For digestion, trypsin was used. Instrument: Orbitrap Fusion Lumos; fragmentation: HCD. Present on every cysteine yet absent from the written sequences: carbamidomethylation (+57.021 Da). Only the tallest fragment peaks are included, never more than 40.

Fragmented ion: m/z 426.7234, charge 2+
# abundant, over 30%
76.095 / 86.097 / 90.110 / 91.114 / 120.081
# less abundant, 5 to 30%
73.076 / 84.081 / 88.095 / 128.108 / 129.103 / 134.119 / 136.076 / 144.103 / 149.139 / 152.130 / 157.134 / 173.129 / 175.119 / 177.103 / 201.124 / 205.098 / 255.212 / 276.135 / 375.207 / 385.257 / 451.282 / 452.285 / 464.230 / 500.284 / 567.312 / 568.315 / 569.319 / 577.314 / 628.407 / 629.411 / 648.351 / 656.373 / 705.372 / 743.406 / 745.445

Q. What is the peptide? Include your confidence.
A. FGAITMGR, 0.99

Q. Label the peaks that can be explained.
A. 86.097 (imm(L/I)) | 120.081 (imm(F)) | 175.119 (y1+) | 177.103 (a2+) | 205.098 (b2+) | 276.135 (b3+) | 464.230 (y4+) | 577.314 (y5+) | 648.351 (y6+) | 705.372 (y7+)

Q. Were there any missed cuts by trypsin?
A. None.